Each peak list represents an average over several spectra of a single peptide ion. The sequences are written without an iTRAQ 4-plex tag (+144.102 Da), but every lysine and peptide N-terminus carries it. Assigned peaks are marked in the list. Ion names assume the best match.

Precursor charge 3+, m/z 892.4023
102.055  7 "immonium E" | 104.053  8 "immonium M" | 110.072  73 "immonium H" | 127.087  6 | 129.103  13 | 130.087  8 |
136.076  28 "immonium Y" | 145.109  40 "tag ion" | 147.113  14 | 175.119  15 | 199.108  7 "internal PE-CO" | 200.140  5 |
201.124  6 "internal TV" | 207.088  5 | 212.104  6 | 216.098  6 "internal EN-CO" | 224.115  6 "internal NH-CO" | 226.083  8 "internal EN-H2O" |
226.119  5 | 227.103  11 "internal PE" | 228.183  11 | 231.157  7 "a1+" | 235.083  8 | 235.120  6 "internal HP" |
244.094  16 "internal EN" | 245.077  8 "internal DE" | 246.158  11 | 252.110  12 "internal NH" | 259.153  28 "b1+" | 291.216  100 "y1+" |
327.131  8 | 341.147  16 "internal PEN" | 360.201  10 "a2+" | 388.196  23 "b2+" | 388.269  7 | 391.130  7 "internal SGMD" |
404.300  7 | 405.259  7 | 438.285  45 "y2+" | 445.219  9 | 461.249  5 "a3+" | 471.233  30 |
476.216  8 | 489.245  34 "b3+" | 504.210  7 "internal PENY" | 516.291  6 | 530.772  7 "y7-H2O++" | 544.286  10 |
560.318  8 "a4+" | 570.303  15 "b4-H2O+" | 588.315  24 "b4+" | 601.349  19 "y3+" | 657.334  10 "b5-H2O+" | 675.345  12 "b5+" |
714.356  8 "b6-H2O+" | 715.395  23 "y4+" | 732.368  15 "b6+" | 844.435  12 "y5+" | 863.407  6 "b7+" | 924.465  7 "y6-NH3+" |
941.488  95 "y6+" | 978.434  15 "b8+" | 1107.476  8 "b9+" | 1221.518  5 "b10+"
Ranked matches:
1. NETVSGMDENFDNHPENYFK	confident
Modifications: only the fixed ones
Elemental formula: C110[13C]6H167N29[15N]2O40S
Matched intensity: 80%
Bond coverage: 16 of 19
Species: Plasmodium falciparum
Order taken from the database: F11-H14

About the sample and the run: The sample was obtained from Plasmodium falciparum. The fragments were produced by HCD.